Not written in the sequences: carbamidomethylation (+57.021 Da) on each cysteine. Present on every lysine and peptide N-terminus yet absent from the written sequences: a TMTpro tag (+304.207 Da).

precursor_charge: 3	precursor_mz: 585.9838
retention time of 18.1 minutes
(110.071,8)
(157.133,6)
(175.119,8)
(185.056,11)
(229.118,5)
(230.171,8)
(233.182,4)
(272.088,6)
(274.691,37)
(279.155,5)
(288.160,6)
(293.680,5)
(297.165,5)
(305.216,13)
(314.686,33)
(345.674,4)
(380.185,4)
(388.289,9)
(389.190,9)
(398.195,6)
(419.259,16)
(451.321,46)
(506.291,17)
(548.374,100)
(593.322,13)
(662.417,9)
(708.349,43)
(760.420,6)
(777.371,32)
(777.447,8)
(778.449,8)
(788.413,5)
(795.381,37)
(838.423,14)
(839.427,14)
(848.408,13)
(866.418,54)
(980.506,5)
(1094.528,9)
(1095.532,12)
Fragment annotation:
* 451.321 = y1
* 548.374 = y2
* 274.691 = y2++
* 662.417 = y3
* 777.447 = y4
* 419.259 = b1
* 506.291 = b2
* 593.322 = b3
* 708.349 = b4
* 795.381 = b5
* 866.418 = b6
* 1094.528 = b8
* 760.420 = y4-NH3
* 777.371 = b5-H2O
* 848.408 = b6-H2O
* 838.423 = a6
* 229.118 = int ID
* 305.216 = cleaved tag
* 839.427 = a6 13C
Leading candidate: NSSDSAIDNPK
Reliability: secure
PTMs: only the fixed ones
Elemental formula: C61[13C]14H124N16[15N]4O27
Error: -0.0 ppm
Share of listed intensity explained: 74%
Taxon: Homo sapiens

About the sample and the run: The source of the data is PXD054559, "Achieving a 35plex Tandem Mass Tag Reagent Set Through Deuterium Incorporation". The origin of the sample is Homo sapiens. Sample conditions: material: cells. The peptides result from digestion with trypsin. The experiment used HCD for fragmentation.